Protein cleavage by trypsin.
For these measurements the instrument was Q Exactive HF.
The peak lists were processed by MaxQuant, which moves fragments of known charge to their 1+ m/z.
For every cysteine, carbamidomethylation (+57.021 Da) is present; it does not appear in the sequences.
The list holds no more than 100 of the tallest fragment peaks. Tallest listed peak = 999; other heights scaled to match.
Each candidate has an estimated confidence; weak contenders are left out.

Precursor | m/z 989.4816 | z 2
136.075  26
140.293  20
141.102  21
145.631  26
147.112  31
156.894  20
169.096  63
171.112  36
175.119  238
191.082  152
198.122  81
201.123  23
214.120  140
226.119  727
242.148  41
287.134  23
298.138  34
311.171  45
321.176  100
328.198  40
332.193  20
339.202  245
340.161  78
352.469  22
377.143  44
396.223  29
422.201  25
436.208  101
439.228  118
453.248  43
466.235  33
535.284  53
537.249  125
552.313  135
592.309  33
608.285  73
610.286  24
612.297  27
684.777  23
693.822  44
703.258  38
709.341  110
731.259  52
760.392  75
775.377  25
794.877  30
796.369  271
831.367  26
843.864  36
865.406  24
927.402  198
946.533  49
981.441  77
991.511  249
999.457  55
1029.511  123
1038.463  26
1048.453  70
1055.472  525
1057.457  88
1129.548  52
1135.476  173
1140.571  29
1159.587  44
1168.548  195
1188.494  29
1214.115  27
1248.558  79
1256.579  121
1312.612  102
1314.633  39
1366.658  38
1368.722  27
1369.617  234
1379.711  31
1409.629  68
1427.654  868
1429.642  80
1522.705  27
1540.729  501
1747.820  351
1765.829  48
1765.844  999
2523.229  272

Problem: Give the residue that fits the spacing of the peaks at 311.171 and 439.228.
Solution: With a residue mass of 128.059, glutamine (Q) matches the gap of 128.057.

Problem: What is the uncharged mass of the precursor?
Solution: Subtract 1.00728 from the m/z and multiply the result by 2: 1976.949 Da.

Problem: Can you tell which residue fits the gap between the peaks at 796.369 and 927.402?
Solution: The gap amounts to 131.033; the matching residue is methionine (M) at residue mass 131.040.

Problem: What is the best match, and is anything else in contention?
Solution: VNPQLGGGSIGAMSTATDSSK
Posterior probability: 0.99
Alternatives: n/a

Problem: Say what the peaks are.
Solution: y1 = 147.112, b2 = 214.120, internal-IGA = 242.148, b3 = 311.171, y3 = 321.176, internal-PQL = 339.202, internal-NPQ = 340.161, internal-PQLG = 396.223, b4-17 = 422.201, y4 = 436.208, b4 = 439.228, internal-NPQL = 453.248, b5-17 = 535.284, y5 = 537.249, b5 = 552.313, b6-17 = 592.309, y6 = 608.285, y7 = 709.341, y8 = 796.369, y9 = 927.402, y11 = 1055.472, y12 = 1168.548, y14 = 1312.612, y15 = 1369.617, y16-17 = 1409.629, y17-17 = 1522.705, y19-17 = 1747.820

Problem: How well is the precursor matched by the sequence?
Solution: m/z calculated: 989.4809. Resulting error: +0.7 ppm.